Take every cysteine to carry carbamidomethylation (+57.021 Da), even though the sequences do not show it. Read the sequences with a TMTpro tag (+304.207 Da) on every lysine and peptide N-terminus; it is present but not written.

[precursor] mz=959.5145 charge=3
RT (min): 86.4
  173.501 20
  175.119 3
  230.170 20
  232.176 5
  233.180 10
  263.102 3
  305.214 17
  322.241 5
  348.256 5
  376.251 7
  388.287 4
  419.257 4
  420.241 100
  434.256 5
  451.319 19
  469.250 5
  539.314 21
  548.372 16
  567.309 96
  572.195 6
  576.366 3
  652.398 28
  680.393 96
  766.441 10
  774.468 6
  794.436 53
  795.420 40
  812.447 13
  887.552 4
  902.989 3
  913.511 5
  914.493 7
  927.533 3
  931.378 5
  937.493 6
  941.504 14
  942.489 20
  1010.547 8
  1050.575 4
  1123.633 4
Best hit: EVFDAAIVAGIQHSDSQQQPK
Confidence: 0.90
Formula: C114[13C]14H204N30[15N]4O40 | Mass error: -3.8 ppm | Share of listed intensity explained: 33% | Cleavages seen: 7 of 20 | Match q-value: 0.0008 | Source protein: Ras homolog family member U (Rhou, A0A8I6AMY1) | Neutral mass: 2875.522 Da | Stretches of unproven order: V2-F3, V8-Q19
Fragment assignments:
305.214 whole tag
434.256 b1+
451.319 y1+
548.372 y2+
652.398 a3+
680.393 b3+
795.420 b4+
937.493 b6+
1050.575 b7+

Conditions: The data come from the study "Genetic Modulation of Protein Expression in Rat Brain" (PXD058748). This one is from Rattus norvegicus. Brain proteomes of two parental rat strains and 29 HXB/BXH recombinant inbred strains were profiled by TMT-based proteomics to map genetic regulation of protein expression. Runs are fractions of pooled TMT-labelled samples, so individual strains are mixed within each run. The sample: material: whole brain. Proteins were digested with trypsin. Spectra were acquired by HCD fragmentation; the instrument was Orbitrap Fusion.